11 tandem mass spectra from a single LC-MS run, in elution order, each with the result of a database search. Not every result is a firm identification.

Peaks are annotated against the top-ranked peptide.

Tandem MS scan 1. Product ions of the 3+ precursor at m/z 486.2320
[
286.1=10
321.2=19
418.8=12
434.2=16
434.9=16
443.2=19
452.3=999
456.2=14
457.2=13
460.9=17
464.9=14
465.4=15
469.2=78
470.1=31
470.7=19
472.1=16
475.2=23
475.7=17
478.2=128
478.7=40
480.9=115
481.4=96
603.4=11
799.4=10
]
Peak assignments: -
Sequence: [+304.2071]-EHSAYC[+57.0215]TER [50%]; alternatively other [50%]

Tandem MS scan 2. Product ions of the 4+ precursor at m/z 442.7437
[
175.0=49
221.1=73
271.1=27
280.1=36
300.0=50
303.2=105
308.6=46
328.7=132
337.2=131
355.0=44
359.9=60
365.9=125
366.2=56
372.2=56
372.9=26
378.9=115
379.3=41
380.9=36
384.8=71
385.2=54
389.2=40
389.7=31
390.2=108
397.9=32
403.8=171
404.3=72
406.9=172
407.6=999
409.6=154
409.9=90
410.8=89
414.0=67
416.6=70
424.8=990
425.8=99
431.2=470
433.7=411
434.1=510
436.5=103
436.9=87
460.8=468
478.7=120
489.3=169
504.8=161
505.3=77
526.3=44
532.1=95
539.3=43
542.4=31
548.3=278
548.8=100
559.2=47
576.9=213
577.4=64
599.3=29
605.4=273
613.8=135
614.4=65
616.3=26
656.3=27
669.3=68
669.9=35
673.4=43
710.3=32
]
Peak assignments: -
Sequence: no peptide assigned

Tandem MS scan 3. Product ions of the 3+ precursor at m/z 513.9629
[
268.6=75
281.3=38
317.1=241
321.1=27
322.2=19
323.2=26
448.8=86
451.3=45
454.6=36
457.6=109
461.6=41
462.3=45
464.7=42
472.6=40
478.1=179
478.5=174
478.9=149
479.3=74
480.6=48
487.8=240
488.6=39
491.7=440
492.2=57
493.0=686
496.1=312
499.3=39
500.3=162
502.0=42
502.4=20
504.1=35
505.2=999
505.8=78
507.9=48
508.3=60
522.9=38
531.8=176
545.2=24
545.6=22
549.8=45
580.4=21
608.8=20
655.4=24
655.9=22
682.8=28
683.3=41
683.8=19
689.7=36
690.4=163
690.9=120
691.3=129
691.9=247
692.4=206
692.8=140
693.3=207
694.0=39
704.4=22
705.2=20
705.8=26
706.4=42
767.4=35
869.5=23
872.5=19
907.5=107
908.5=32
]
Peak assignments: -
Sequence: unknown

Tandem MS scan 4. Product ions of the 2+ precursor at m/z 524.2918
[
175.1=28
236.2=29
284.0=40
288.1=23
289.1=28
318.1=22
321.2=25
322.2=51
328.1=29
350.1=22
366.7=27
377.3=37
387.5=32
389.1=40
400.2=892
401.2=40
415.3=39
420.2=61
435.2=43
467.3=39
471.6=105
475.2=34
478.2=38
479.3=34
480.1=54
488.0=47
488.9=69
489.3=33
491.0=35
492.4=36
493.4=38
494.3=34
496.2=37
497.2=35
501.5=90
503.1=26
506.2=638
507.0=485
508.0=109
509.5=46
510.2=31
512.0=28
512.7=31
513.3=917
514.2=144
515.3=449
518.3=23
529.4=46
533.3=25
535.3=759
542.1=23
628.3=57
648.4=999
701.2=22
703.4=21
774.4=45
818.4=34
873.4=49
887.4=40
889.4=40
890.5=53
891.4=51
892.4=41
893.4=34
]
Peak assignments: 175.1 -> y1 +R | 513.3 -> y5 | 628.3 -> y6 +D | 420.2 -> b1 +[+304.2071]-D | 535.3 -> b2 +D | 703.4 -> b4 +PA | 774.4 -> b5 +A | 873.4 -> b6 +V | 515.3 -> precursor-H2O++ | 514.2 -> y5 iso1
Sequence: [+304.2071]-DDPAAVR [60%]; alternatively other [40%]

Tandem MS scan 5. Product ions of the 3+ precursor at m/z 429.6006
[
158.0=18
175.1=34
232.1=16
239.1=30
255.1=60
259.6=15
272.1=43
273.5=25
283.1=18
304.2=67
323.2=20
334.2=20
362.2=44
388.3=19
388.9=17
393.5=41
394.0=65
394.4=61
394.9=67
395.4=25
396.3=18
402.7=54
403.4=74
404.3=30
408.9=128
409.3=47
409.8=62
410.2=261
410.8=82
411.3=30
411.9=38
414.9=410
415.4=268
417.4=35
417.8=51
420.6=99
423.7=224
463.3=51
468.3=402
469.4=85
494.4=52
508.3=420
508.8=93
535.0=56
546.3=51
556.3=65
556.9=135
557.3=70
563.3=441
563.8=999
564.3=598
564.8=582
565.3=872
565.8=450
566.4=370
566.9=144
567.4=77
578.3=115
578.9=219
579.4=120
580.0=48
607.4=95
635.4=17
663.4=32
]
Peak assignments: 175.1 -> y1 +R | 272.1 -> y2 +P | 468.3 -> y4 +PV | 564.3 -> b3 +[+304.2071]-GTT | 663.4 -> b4 +V | 410.2 -> b5++ +R | 508.3 -> b7++ +PV | 556.9 -> b8++ +P | 607.4 -> y5-NH3 | 546.3 -> b3-H2O | 423.7 -> precursor-H2O+++ | 469.4 -> y4 iso1
Sequence: [+304.2071]-GTTVRPVPR [85%]; alternatively [+304.2071]-TGTVRPVPR [5%]
The fragments do not clearly separate these candidates.
PTMs: a TMTpro tag on the N-terminus | Error: +0.7 ppm | Matched intensity: 26% | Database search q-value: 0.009 | Source protein: N-formylglutamate deformylase (KY5_5109, A0A291QF31) | Location: 93-101 | Residues the ladder does not order: G1-T3, P6-V7

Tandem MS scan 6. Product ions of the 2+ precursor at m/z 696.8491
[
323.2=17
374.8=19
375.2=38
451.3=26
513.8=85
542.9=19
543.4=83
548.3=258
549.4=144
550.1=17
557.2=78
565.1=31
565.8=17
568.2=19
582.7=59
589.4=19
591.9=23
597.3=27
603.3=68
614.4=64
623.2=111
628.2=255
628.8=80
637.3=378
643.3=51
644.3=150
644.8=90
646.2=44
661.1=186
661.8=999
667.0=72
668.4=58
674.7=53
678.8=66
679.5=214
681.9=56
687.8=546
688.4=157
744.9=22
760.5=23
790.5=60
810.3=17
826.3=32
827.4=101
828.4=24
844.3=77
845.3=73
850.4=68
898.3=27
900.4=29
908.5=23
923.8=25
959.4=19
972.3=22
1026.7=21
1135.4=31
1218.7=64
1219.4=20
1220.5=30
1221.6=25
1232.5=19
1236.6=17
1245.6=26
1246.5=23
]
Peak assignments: -
Sequence: unknown

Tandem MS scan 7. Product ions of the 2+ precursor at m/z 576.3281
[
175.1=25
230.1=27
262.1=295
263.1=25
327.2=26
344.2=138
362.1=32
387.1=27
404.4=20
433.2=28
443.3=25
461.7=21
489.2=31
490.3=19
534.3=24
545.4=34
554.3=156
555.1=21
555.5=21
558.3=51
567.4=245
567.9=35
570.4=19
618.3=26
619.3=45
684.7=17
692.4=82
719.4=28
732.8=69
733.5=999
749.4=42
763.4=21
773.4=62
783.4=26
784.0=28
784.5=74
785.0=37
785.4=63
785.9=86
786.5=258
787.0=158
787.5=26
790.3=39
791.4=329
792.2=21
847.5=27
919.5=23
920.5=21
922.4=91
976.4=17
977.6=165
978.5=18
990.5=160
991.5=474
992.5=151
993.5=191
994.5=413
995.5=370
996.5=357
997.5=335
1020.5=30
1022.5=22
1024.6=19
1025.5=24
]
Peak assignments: 175.1 -> y1 +R | 618.3 -> y5 | 719.4 -> y6 +T | 790.3 -> y7 +A | 362.1 -> b1 +[+304.2071]-G | 433.2 -> b2 +A | 534.3 -> b3 +T | 692.4 -> b5 +GT | 791.4 -> b6 +V | 977.6 -> b7 +W | 344.2 -> y2-NH3 | 443.3 -> y3-NH3 | 763.4 -> a6 | 567.4 -> precursor-H2O++ | 978.5 -> b7 iso1
Sequence: [+304.2071]-GATGTVWR [85%]; alternatively other [15%]
PTMs: a TMTpro tag on the N-terminus | Error: -0.3 ppm | Matched intensity: 18% | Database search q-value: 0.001 | Residues the ladder does not order: G4-T5

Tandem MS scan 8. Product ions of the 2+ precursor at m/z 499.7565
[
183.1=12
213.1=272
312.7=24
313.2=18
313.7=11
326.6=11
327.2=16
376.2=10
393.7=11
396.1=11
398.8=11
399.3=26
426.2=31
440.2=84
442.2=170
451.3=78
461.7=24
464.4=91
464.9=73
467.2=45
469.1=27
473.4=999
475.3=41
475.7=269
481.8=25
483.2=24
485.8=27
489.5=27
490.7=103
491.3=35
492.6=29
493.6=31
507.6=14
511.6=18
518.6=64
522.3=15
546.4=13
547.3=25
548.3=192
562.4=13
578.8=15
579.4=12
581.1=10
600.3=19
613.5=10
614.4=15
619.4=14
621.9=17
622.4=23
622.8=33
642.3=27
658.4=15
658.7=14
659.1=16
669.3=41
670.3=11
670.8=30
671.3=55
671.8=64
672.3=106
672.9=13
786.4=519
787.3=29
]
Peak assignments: -
Sequence: no confident match

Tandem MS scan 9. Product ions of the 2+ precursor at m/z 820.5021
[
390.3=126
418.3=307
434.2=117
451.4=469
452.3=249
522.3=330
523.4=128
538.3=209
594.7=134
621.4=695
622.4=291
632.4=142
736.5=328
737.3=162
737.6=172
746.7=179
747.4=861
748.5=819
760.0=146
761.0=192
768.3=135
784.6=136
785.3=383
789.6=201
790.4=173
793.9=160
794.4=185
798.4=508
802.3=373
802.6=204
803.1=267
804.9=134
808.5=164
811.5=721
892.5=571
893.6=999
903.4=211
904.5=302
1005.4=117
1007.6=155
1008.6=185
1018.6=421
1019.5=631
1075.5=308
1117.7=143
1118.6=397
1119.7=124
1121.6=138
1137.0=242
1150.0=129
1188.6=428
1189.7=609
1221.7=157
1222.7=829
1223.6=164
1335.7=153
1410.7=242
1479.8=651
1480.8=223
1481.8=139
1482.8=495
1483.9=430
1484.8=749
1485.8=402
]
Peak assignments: -
Sequence: no peptide assigned

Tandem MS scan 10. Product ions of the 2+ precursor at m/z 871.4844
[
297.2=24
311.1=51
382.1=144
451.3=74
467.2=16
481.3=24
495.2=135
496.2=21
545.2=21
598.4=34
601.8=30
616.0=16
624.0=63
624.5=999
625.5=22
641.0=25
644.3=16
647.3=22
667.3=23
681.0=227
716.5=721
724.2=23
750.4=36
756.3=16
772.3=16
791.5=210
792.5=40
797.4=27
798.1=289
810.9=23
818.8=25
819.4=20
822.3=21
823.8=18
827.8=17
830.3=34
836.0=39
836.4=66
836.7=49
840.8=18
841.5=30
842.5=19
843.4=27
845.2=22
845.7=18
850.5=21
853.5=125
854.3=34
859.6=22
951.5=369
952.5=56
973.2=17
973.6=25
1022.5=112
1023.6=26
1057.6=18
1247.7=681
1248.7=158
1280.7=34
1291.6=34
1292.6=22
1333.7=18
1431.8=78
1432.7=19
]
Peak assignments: -
Sequence: no peptide assigned

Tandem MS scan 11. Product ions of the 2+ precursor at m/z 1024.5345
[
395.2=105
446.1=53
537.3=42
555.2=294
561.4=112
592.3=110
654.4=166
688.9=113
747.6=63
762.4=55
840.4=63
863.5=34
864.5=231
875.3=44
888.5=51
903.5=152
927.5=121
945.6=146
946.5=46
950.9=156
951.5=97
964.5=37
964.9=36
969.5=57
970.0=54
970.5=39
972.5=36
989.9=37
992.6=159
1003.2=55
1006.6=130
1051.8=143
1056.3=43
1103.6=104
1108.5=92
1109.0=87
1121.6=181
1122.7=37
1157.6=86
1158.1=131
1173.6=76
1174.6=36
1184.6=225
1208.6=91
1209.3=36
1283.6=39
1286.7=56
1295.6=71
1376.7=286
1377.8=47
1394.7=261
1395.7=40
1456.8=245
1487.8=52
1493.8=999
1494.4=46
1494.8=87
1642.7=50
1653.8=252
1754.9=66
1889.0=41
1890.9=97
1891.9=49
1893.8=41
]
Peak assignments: -
Sequence: unidentified

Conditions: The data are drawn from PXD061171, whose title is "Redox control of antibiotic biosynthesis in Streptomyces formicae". Species: Streptomyces formicae. Recorded for this sample: material: whole-cell biomass; medium: SFM agar; time: 5 days growth. Proteins were subjected to digestion with trypsin. Peptides were fragmented with CID and the spectra were recorded on Orbitrap Eclipse. MS2 resolution: low (0.5 m/z tolerance).